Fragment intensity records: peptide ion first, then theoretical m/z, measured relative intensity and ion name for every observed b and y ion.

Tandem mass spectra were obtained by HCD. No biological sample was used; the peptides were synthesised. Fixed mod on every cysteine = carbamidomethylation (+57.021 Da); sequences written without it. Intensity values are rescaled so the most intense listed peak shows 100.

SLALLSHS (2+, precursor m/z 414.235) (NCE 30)
[
201.123 / 76.0 b_2
243.109 / 49.0 y_2
272.160 / 25.0 b_3
330.141 / 35.0 y_3
443.225 / 41.0 y_4
556.309 / 28.0 y_5
627.346 / 100.0 y_6
]

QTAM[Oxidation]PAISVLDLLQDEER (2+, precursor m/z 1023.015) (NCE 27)
[
175.119 / 7.0 y_1
230.114 / 18.0 b_2
301.151 / 18.0 b_3
304.162 / 7.0 y_2
433.204 / 12.0 y_3
448.186 / 56.0 b_4
545.239 / 2.0 b_5
548.231 / 16.0 y_4
616.276 / 12.0 b_6
676.290 / 26.0 y_5
729.360 / 19.0 b_7
789.374 / 21.0 y_6
799.425 / 28.0 y_14++
816.392 / 3.0 b_8
872.943 / 12.0 y_15++
902.458 / 23.0 y_7
908.461 / 1.0 y_16++
915.460 / 5.0 b_9
1017.485 / 31.0 y_8
1028.544 / 2.0 b_10
1130.569 / 41.0 y_9
1143.571 / 2.0 b_11
1229.637 / 20.0 y_10
1256.656 / 2.0 b_12
1316.669 / 100.0 y_11
1369.740 / 2.0 b_13
1429.753 / 24.0 y_12
1500.790 / 6.0 y_13
1597.843 / 93.0 y_14
1744.879 / 5.0 y_15
1815.916 / 2.0 y_16
]

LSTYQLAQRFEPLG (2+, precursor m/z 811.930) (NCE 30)
[
189.123 / 11.0 y_2
201.123 / 9.0 b_2
286.176 / 100.0 y_3
302.171 / 6.0 b_3
531.291 / 4.0 b_9++
593.293 / 8.0 b_5
669.346 / 7.0 b_11++
718.388 / 15.0 y_6
846.447 / 24.0 y_7
917.484 / 56.0 y_8
1030.568 / 43.0 y_9
1061.574 / 9.0 b_9
1158.627 / 28.0 y_10
1208.642 / 7.0 b_10
1321.690 / 9.0 y_11
1337.685 / 75.0 b_11
]

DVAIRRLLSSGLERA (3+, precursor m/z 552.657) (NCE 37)
[
215.103 / 59.3 b_2
246.156 / 34.4 y_2
286.140 / 25.0 b_3
356.217 / 21.9 b_6++
488.283 / 21.9 y_4
545.304 / 34.4 y_5
584.844 / 31.2 b_11++
632.336 / 46.9 y_6
641.385 / 31.2 b_12++
685.915 / 15.6 y_12++
705.907 / 90.6 b_13++
719.368 / 100.0 y_7
721.434 / 15.6 y_13++
832.452 / 18.7 y_8
945.536 / 21.9 y_9
]

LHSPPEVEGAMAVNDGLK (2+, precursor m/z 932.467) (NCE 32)
[
147.113 / 6.0 y_1
251.150 / 65.0 b_2
260.197 / 2.0 y_2
317.218 / 14.0 y_3
338.182 / 38.0 b_3
432.245 / 4.0 y_4
509.254 / 1.0 b_10++
546.288 / 11.0 y_5
645.357 / 6.0 y_6
661.330 / 1.0 b_6
715.353 / 11.0 y_14++
716.394 / 7.0 y_7
760.399 / 2.0 b_7
763.880 / 100.0 y_15++
807.396 / 3.0 y_16++
847.434 / 7.0 y_8
875.925 / 3.0 y_17++
918.471 / 3.0 y_9
975.493 / 15.0 y_10
1017.500 / 1.0 b_10
1104.535 / 13.0 y_11
1148.541 / 1.0 b_11
1203.604 / 9.0 y_12
1219.578 / 2.0 b_12
1318.646 / 1.0 b_13
1332.646 / 5.0 y_13
1429.699 / 21.0 y_14
1526.752 / 36.0 y_15
1613.784 / 18.0 y_16
]

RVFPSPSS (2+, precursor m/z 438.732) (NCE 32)
[
106.050 / 9.0 y_1
193.082 / 4.0 y_2
250.653 / 3.0 b_4++
256.177 / 5.0 b_2
290.135 / 29.0 y_3
294.169 / 2.0 b_5++
377.167 / 2.0 y_4
386.211 / 3.0 b_7++
403.245 / 38.0 b_3
500.298 / 2.0 b_4
587.330 / 100.0 b_5
771.415 / 7.0 b_7
]